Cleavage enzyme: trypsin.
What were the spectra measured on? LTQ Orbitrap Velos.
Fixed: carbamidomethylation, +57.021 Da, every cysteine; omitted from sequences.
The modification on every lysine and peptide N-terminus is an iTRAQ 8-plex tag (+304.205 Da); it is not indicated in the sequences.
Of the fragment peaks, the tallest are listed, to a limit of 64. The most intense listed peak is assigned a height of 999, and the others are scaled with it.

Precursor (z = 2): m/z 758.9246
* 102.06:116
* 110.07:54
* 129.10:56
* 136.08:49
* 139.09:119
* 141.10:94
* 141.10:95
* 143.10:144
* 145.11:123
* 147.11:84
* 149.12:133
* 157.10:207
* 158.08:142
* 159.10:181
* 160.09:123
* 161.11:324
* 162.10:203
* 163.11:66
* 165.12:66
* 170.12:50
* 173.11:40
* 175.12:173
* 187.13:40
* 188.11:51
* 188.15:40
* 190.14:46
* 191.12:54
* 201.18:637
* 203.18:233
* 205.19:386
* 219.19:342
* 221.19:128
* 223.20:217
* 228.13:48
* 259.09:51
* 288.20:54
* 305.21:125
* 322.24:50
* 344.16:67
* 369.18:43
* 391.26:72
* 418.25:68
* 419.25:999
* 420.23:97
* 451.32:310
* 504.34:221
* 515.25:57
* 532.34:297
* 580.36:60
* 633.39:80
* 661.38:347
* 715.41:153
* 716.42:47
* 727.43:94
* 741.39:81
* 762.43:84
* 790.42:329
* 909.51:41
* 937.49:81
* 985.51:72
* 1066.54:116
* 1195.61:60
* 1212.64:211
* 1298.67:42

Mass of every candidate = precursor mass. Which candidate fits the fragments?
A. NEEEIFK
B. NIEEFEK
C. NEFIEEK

Choice B, NIEEFEK. Matched b and y ion counts: 3 for A, 10 for B and 5 for C.

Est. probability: 0.99
Labelled peaks: imm(E) = 102.06, intact tag = 305.21, a1+ = 391.26, b1+ = 419.25, y1+ = 451.32, a2+ = 504.34, b2+ = 532.34, y2+ = 580.36, a3+ = 633.39, b3+ = 661.38, y3+ = 727.43, a4+ = 762.43, b4+ = 790.42, b5+ = 937.49, y5+ = 985.51, b6+ = 1066.54